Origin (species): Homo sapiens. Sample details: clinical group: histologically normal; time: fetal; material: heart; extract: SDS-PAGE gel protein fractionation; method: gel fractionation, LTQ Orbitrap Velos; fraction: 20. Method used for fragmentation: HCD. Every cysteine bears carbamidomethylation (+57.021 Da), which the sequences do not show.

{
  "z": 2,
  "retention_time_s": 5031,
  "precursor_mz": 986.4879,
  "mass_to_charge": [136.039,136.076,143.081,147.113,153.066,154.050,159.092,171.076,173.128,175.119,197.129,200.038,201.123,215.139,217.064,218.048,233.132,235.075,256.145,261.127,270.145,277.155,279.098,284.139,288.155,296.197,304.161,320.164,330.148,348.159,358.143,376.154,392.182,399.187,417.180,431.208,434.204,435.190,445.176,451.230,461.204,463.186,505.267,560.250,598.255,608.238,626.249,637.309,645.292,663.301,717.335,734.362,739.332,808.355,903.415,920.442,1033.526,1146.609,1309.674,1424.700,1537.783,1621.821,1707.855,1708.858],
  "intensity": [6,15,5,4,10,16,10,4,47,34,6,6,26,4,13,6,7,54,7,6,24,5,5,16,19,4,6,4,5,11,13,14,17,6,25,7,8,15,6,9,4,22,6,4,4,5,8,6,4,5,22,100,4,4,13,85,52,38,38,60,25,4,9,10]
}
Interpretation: SISM[+15.9949]IDYLIWPWFER (0.99)
Mods: oxidation on M4 | Molecular formula: C95H134N20O24S | Precursor error: +0.6 ppm | Cleavages seen: 13 of 14 | Observed mass: 1970.961 Da | Order not shown by the fragments: S1-I2
Ion assignments: 136.076 (imm(Y)), 159.092 (imm(W)), 173.128 (a2), 175.119 (y1), 201.123 (b2), 217.064 (internal SM[+15.9949]-H2O), 233.132 (internal M[+15.9949]I-CO), 235.075 (internal SM[+15.9949]), 256.145 (internal WP-CO), 261.127 (internal M[+15.9949]I), 270.145 (b3-H2O), 277.155 (internal YL), 279.098 (internal DY), 284.139 (internal WP), 288.155 (b3), 304.161 (y2), 330.148 (internal ISM[+15.9949]-H2O), 348.159 (internal ISM[+15.9949]), 376.154 (internal M[+15.9949]ID), 392.182 (internal IDY), 417.180 (b4-H2O), 431.208 (internal PWF), 434.204 (y3-NH3), 435.190 (b4), 451.230 (y3), 463.186 (internal SM[+15.9949]ID), 505.267 (internal IDYL), 560.250 (internal PWFE), 637.309 (y4), 645.292 (b6-H2O), 663.301 (b6), 717.335 (y5-NH3), 734.362 (y5), 808.355 (b7-H2O), 903.415 (y6-NH3), 920.442 (y6), 1033.526 (y7), 1146.609 (y8), 1309.674 (y9), 1424.700 (y10), 1537.783 (y11), 1707.855 (y13-CH4SO), 1708.858 (y13-CH4SO isotope)